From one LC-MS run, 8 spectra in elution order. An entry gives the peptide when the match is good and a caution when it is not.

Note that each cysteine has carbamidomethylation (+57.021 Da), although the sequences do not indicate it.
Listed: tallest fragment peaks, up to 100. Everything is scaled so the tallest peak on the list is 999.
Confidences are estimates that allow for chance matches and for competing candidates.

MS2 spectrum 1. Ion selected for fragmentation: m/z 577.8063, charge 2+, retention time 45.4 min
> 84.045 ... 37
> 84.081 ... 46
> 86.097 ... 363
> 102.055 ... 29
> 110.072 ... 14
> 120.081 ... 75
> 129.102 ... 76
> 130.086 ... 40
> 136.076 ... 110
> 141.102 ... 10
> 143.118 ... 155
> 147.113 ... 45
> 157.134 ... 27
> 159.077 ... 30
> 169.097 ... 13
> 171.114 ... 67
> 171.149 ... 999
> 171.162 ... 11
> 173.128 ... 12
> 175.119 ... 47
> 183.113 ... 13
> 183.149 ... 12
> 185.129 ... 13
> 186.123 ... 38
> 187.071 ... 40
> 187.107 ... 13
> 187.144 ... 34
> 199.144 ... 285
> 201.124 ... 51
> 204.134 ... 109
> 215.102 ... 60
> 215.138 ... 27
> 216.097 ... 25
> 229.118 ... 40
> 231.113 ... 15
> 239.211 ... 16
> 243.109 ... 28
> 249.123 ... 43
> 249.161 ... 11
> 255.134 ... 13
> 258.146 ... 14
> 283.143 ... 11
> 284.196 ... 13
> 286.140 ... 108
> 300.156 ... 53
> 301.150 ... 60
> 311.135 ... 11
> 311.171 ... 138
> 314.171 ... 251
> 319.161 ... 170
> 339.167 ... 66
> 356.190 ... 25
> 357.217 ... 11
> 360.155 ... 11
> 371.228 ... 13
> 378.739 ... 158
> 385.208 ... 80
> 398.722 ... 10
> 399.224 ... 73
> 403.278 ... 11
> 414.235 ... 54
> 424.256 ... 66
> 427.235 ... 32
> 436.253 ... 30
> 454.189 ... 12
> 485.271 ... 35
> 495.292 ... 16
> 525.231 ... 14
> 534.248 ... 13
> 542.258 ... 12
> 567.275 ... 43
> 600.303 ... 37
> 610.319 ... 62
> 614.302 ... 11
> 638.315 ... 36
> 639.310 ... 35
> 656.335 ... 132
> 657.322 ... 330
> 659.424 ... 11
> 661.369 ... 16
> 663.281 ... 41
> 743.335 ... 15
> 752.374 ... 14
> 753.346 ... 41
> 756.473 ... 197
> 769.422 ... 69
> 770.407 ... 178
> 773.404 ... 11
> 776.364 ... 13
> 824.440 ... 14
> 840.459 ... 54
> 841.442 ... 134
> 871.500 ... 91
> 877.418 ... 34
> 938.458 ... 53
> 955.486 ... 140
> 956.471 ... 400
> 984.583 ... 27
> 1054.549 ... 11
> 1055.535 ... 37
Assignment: VVDALGN(-nh3)AIDGK, 0.75; other, 0.25
Peak labels:
84.081  imm. K-17
86.097  imm. L/I
129.102  y1-18
130.086  y1-17
143.118  LG-28 internal
147.113  y1
157.134  AL-28 internal
159.077  DA-28 internal
171.114  LG internal
171.149  a2
185.129  AL internal
186.123  y2-18
187.071  DA internal
187.107  y2-17
199.144  b2
201.124  ID-28 internal
204.134  y2
215.102  VD internal
229.118  ID internal
286.140  VDA internal
300.156  DAL internal
301.150  y3-18
314.171  b3
319.161  y3
339.167  ALGN(-nh3) internal
385.208  b4
399.224  VDAL internal
414.235  y4-18
485.271  y5-18
600.303  y6
639.310  y7-18
657.322  y7
770.407  y8
841.442  y9
938.458  y10-18
956.471  y10
1055.535  y11

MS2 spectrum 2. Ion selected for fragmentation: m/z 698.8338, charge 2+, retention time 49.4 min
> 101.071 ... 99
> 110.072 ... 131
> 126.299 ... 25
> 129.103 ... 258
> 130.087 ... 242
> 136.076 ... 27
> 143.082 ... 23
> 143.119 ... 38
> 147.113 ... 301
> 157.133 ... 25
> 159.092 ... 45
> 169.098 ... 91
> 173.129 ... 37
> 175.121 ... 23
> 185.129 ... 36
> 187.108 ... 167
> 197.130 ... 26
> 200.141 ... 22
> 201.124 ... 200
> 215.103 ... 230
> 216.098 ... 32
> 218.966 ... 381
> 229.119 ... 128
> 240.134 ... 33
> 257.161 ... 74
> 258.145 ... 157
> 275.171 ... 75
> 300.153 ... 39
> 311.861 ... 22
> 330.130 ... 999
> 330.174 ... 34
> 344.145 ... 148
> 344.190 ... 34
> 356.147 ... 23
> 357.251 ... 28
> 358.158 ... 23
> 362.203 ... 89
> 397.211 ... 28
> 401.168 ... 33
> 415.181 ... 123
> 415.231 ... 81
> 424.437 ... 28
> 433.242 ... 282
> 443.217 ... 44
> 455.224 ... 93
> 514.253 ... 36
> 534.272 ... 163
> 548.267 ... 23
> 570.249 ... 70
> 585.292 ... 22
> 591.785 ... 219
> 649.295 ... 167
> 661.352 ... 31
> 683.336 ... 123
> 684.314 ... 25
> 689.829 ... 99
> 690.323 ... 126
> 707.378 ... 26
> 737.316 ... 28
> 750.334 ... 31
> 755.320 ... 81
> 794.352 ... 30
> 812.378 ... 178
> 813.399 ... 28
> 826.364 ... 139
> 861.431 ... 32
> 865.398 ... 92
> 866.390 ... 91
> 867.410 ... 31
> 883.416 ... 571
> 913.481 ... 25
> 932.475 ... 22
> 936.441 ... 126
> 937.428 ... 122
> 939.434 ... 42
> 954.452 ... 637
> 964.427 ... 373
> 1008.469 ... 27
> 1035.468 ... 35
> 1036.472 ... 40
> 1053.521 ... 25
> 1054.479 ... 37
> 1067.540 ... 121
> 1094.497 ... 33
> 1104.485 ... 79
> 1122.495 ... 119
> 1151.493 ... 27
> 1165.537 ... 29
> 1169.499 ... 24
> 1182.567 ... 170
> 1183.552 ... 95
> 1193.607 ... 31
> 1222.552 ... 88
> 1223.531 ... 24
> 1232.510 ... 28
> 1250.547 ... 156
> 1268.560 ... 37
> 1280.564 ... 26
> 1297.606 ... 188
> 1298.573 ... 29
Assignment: VDDLAAELDASQK with a sodium ion in place of a proton (+21.982 Da); the site is not settled, 0.90
Peak labels:
101.071  imm. Q
129.103  y1-18
130.087  y1-17
143.082  AA internal
147.113  y1
157.133  LA-28 internal
185.129  LA internal
187.108  a2
201.124  DL-28 internal
215.103  b2
216.098  SQ internal
229.119  DL internal
257.161  y2-18
258.145  y2-17
275.171  y2
300.153  DLA internal
330.130  b3
344.145  DDL internal
344.190  y3-18
362.203  y3
415.181  DDLA internal
415.231  y4-18
433.242  y4
443.217  b4
514.253  b5
534.272  y10^2
570.249  y5
585.292  b6
591.785  y11^2
649.295  y12^2
683.336  y6
689.829  precursor-18^2
690.323  precursor-17^2
812.378  y7
865.398  y8-18
866.390  y8-17
883.416  y8
936.441  y9-18
937.428  y9-17
954.452  y9
964.427  b9
1035.468  b10
1036.472  b10+i
1067.540  y10
1094.497  a11
1104.485  b11-18
1122.495  b11
1165.537  y11-17
1182.567  y11
1222.552  a12
1250.547  b12
1280.564  y12-17
1297.606  y12

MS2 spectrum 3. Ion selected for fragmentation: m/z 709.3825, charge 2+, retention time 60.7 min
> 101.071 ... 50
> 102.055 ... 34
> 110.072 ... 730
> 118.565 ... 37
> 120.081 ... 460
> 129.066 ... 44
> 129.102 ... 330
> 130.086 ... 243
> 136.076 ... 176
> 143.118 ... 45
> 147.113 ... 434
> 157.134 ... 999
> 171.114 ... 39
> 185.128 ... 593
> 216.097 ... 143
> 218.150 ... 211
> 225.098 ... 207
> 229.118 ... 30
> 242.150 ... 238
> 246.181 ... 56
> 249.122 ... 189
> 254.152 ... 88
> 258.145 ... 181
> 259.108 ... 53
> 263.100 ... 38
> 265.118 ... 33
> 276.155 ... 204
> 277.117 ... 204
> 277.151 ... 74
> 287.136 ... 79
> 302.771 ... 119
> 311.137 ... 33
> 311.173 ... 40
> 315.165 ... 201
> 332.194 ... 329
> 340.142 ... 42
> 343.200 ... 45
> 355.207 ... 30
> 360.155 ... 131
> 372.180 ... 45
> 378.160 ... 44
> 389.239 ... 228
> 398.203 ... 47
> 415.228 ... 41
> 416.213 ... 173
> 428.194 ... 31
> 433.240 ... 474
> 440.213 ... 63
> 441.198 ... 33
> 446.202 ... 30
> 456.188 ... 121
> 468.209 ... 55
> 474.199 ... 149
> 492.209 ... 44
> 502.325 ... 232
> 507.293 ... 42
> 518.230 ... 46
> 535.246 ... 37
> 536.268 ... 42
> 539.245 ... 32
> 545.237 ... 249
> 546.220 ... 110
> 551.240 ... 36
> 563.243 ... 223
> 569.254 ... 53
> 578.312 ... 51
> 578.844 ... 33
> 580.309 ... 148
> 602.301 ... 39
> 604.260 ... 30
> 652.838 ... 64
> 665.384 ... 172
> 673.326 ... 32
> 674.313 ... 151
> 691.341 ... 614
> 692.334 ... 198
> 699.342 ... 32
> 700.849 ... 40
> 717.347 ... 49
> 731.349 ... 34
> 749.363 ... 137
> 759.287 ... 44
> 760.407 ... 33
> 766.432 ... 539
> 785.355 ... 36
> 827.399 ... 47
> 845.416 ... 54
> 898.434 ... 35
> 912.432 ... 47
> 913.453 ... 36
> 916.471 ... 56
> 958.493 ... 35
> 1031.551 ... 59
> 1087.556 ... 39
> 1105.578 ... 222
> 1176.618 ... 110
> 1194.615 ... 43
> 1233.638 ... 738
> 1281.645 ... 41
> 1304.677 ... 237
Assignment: LAGAD(-h2o)IETYLLEK, 0.70; LAGADIE(-h2o)TYLLEK, 0.20; other, 0.10
Peak labels (best match):
101.071  AG-28 internal
102.055  imm. E
129.066  AG internal
129.102  y1-18
130.086  y1-17
136.076  imm. Y
147.113  y1
157.134  a2
185.128  b2
242.150  b3
258.145  y2-18
265.118  TY internal
276.155  y2
389.239  y3
441.198  D(-h2o)IET internal
502.325  y4
652.838  y12^2
665.384  y5
766.432  y6
898.434  b9-18
1087.556  y9-18
1105.578  y9
1176.618  y10
1233.638  y11
1304.677  y12

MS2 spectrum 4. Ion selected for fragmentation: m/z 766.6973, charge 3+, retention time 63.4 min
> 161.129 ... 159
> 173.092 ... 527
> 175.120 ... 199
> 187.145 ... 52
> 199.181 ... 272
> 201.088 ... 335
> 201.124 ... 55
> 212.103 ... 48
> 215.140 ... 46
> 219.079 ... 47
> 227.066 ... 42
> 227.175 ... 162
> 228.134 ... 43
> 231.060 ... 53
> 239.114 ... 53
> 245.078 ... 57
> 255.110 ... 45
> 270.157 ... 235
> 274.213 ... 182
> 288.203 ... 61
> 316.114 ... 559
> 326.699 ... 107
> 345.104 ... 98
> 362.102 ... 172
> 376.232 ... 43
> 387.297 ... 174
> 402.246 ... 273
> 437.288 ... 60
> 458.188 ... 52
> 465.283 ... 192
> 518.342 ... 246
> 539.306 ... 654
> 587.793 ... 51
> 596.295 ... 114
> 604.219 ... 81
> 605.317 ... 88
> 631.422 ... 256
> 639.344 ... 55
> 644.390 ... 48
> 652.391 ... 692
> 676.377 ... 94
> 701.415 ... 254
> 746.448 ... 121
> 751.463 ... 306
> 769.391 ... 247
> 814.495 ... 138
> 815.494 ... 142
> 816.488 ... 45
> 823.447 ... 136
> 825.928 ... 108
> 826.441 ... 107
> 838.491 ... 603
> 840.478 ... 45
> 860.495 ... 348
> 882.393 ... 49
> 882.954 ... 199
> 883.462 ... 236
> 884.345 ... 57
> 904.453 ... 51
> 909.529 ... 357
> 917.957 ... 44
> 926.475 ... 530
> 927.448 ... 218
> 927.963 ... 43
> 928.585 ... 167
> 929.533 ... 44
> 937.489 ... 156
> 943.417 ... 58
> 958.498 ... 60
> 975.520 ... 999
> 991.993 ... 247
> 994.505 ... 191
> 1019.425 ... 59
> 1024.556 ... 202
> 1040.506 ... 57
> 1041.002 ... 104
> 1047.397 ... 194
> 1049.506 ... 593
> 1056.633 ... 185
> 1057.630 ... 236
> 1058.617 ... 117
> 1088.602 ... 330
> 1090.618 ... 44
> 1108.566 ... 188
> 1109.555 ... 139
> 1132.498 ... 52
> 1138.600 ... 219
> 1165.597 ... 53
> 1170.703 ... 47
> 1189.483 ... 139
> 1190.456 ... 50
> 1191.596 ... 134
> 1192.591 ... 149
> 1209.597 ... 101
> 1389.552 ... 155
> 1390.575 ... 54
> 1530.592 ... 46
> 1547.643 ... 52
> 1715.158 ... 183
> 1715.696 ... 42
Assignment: unidentified

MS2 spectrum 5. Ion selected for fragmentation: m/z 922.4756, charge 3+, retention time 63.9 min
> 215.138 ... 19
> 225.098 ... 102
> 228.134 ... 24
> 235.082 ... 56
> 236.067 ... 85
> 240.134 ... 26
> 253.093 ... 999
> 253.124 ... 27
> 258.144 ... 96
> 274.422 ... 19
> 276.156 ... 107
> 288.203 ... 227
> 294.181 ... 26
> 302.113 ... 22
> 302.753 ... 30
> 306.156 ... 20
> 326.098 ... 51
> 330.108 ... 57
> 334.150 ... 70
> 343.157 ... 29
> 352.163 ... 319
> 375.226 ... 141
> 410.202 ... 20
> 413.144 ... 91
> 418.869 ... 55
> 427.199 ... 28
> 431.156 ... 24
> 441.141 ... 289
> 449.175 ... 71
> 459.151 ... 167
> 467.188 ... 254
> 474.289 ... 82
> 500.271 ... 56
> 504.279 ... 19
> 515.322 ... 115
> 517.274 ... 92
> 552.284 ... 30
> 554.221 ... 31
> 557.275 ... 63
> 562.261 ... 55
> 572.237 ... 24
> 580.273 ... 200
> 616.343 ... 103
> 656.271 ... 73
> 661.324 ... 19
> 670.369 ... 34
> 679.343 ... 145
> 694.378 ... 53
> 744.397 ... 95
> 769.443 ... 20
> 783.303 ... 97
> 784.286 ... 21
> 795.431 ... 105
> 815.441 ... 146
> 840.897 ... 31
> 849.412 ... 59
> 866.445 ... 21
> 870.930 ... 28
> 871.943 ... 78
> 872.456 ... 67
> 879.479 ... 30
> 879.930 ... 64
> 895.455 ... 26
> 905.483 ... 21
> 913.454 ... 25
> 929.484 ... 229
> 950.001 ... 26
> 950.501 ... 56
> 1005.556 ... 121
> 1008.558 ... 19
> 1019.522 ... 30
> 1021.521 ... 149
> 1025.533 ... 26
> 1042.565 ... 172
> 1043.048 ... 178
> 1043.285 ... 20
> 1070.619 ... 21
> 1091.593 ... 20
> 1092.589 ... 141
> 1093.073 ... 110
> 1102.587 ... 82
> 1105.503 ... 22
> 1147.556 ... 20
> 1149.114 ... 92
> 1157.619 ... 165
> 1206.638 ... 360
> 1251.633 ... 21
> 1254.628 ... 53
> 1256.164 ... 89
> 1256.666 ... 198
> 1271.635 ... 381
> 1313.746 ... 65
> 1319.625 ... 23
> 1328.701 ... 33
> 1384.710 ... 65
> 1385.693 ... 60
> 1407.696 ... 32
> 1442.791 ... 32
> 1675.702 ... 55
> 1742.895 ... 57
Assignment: DHVDLVWRPPINDGGSPITGYVVEK via the M+2 peak, 0.99
Peak labels:
215.138  IT internal
225.098  a2
228.134  IN internal
235.082  b2-18
253.093  b2
258.144  y2-18
276.156  y2
334.150  b3-18
352.163  b3
375.226  y3
449.175  b4-18
467.188  b4
474.289  y4
562.261  b5-18
580.273  b5
661.324  y13^2
679.343  b6
694.378  y6
795.431  y7
870.930  b16-18^2
871.943  y17^2
879.930  b16^2
950.001  y18^2
950.501  y18^2+i
1005.556  y9
1021.521  b8
1043.048  y19^2
1092.589  y10
1149.114  y21^2
1206.638  y12
1256.164  y23^2
1256.666  y23^2+i
1328.701  b11
1742.895  y17

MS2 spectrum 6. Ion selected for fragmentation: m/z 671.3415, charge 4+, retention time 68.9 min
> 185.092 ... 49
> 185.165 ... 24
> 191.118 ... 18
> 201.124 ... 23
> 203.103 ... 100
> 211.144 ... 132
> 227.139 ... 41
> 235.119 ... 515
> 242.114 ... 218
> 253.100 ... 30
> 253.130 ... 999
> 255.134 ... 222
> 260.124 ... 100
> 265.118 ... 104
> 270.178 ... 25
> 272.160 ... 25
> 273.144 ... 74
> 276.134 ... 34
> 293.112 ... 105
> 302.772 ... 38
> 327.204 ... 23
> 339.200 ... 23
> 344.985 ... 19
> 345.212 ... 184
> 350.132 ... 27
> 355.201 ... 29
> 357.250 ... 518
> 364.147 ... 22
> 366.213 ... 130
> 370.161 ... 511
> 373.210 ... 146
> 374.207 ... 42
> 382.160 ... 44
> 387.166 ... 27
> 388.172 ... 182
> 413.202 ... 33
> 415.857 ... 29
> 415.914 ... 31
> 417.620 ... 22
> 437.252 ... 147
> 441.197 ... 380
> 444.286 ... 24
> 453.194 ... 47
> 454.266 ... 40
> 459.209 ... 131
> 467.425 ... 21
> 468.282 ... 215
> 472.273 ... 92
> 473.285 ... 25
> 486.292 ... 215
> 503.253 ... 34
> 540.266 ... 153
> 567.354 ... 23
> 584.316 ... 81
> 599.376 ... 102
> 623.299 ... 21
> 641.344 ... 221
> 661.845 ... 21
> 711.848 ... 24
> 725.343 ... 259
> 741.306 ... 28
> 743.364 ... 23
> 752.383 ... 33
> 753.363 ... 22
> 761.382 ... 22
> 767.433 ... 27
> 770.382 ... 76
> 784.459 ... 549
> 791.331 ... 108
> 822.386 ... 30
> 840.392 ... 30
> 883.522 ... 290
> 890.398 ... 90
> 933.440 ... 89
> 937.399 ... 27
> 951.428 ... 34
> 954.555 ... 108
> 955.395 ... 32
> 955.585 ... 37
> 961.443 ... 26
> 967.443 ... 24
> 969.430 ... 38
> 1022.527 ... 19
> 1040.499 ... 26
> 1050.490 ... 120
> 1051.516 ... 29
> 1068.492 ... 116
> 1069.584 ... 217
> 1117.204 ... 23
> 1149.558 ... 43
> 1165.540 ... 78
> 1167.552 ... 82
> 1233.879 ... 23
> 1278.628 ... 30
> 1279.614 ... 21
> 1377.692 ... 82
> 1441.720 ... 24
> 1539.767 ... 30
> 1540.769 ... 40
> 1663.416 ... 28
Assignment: TTGIVLDSGDGVSHTVPIYEGFALPH, 0.90
Peak labels:
185.092  b2-18
203.103  b2
235.119  y2-18
242.114  b3-18
253.130  y2
260.124  b3
272.160  TGI internal
276.134  GFA internal
345.212  a4
350.132  YEG internal
355.201  b4-18
366.213  y3
373.210  b4
374.207  PIY internal
437.252  y4
454.266  b5-18
472.273  b5
503.253  PIYE internal
567.354  b6-18
584.316  y5
641.344  y6
711.848  b15-18^2
752.383  y7-18
761.382  b16-18^2
770.382  y7
933.440  y8
1040.499  y20-18^2
1539.767  b16
1540.769  b16+i

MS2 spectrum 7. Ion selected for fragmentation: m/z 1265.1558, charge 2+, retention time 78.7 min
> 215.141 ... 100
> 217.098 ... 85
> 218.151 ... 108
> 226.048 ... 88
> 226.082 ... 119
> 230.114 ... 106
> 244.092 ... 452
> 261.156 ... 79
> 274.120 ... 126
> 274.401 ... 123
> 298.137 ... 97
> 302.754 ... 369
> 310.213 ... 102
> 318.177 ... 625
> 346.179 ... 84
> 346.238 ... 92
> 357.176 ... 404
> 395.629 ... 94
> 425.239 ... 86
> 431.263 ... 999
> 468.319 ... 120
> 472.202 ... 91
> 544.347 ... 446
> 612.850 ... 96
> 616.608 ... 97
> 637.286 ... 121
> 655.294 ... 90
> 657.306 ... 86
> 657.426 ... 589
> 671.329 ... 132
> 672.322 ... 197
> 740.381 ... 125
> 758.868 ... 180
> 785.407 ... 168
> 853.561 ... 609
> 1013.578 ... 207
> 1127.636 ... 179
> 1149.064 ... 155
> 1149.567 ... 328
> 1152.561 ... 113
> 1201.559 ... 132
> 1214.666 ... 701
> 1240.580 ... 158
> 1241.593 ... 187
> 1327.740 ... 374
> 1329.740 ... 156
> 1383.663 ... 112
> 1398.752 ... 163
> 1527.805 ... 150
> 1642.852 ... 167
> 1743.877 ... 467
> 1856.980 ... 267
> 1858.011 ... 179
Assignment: NELDSLLTDEALSNCPVLILGNK via the M+1 peak, 0.99
Peak labels:
215.141  LT internal
226.082  b2-18
244.092  b2
261.156  y2
310.213  PVL internal
318.177  y3
357.176  b3
431.263  y4
472.202  b4
544.347  y5
655.294  b6-17
657.426  y6
672.322  b6
785.407  b7
853.561  y8
1013.578  y9
1127.636  y10
1201.559  b11
1214.666  y11
1327.740  y12
1383.663  b13-18
1398.752  y13
1527.805  y14
1642.852  y15
1743.877  y16
1856.980  y17

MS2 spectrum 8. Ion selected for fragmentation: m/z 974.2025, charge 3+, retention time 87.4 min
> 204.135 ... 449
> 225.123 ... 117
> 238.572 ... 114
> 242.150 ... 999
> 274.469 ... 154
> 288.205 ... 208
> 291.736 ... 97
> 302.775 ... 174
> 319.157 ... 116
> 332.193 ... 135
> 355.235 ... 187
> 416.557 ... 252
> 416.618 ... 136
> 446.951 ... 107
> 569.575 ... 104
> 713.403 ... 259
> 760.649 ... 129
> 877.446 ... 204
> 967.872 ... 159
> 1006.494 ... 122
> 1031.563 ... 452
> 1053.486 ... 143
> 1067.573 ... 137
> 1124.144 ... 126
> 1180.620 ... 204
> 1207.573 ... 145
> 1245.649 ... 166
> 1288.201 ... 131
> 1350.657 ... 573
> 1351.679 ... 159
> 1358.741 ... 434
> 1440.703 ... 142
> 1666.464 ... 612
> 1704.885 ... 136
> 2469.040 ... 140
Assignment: RTGAIVDVPVGDELLGRVVDALGNAIDGK via the M+1 peak, 0.60; other, 0.40
Peak labels:
204.135  y2
242.150  GAI internal
319.157  y3
713.403  b7
967.872  precursor-18^3
1031.563  b20^2
1180.620  b12
1358.741  b27^2

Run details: Material from Drosophila melanogaster was analysed. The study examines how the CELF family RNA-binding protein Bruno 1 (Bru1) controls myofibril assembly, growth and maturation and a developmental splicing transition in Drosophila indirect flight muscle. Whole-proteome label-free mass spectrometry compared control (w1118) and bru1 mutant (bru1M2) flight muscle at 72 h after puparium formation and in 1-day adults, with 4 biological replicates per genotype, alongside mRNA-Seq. Dissected flight muscle (30 flies per sample) processed with iST kit (trypsin); peptides separated on 25 cm C18 nanoLC column, 100 min gradient; Q Exactive HF, data-dependent top-10 acquisition, label-free. Sample details: material: flight muscle. The protein sample was treated with trypsin for digestion. Spectra from Q Exactive HF, fragmentation method HCD.